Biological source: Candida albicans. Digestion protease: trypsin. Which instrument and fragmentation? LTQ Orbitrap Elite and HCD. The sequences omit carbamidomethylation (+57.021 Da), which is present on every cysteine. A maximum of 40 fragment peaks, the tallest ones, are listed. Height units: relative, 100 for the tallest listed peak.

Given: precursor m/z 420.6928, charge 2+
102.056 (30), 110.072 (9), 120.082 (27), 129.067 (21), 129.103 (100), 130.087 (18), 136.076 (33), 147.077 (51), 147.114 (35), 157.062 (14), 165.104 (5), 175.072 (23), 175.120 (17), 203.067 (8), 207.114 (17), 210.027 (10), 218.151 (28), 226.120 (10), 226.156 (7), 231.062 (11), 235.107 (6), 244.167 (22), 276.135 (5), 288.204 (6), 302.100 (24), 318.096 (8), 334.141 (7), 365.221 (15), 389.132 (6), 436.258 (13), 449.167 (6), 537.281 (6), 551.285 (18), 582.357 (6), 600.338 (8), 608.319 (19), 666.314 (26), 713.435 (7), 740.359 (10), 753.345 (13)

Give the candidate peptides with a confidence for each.
SSDDAFAK (prob. 99%)

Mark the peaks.
120.082 F immonium, 129.103 y1-H2O, 130.087 y1-NH3, 147.077 a2, 147.114 y1, 157.062 b2-H2O, 175.072 b2, 218.151 y2, 302.100 internal DDA, 318.096 internal SDD, 334.141 internal DAF, 365.221 y3, 389.132 internal SDDA, 436.258 y4, 449.167 internal DDAF, 551.285 y5, 666.314 y6, 753.345 y7

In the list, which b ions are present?
b2.

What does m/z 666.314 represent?
m/z: 666.314 | Ion: y6 | Description: the last 6 residues (DDAFAK), charge 1+

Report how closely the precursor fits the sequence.
Using the theoretical m/z of 420.6903, one obtains an error of +5.9 ppm.

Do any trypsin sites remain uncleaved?
None present.